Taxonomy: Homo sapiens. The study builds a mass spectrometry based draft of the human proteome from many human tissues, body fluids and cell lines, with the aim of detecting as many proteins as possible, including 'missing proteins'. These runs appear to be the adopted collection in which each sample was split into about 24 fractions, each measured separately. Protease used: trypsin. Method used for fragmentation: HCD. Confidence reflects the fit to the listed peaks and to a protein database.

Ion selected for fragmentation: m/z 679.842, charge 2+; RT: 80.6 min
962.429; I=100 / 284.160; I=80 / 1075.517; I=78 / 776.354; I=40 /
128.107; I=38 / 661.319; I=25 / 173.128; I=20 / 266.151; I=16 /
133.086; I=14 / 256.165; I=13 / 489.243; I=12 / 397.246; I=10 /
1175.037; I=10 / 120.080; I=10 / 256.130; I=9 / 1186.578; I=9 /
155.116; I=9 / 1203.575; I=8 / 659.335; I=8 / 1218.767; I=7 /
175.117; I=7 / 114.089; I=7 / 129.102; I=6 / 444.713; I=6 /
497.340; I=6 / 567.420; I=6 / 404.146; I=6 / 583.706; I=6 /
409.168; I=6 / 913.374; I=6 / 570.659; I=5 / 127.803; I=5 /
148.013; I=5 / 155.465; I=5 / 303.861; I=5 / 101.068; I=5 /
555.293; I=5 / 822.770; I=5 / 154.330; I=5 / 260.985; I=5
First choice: [Acetyl]-LQIWDTAGQER
Conf.: 40%
Close rivals: [Acetyl]-LQLWDTAGQER (confidence 40%); [Acetyl]-IQLWDTAGQER (confidence 5%); [Acetyl]-IQIWDTAGQER (confidence 5%)
Mass alone cannot separate the I and L versions.
Annotation (first sequence): y8 = 962.429, b2 = 284.160, y9 = 1075.517, y7 = 776.354, a1 = 128.107, y6 = 661.319, b2-H2O = 266.151, a2 = 256.165, y4 = 489.243, b3 = 397.246, y10 = 1203.575, y1 = 175.117